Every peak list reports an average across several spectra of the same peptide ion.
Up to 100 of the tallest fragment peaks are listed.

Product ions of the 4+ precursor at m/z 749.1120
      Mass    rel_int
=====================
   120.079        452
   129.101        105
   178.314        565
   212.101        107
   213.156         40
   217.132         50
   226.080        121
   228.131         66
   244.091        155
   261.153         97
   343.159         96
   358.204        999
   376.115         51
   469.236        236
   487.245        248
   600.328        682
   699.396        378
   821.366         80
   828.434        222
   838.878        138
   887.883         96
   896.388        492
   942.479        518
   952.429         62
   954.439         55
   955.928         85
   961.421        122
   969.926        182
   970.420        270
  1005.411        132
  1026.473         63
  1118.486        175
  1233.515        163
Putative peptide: FPEGTSEEQIDKTVDDFINEVIEPNK
Reliability: very high
Modifications: none; Calculated monoisotopic mass: 2992.4189 Da; Share of listed intensity explained: 88%; Cleavages seen: 13 of 25
Fragment matches:
m/z 120.079: imm F
m/z 129.101: y1-H2O+
m/z 212.101: int(PN)
m/z 213.156: int(VI)
m/z 217.132: a2+
m/z 226.080: int(NE-H2O)
m/z 228.131: int(IN)
m/z 244.091: int(NE)
m/z 261.153: y2+
m/z 343.159: int(NEV)
m/z 358.204: y3+
m/z 469.236: y4-H2O+
m/z 487.245: y4+
m/z 600.328: y5+
m/z 699.396: y6+
m/z 828.434: y7+
m/z 838.878: b15++
m/z 887.883: b16-NH3++
m/z 896.388: b16++
m/z 942.479: y8+
m/z 961.421: b17-NH3++
m/z 969.926: b17++
m/z 970.420: b17++ isotope
m/z 1005.411: b9+
m/z 1026.473: b18++
m/z 1118.486: b10+
m/z 1233.515: b11+

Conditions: This sample is of Escherichia coli origin. Method used for fragmentation: HCD.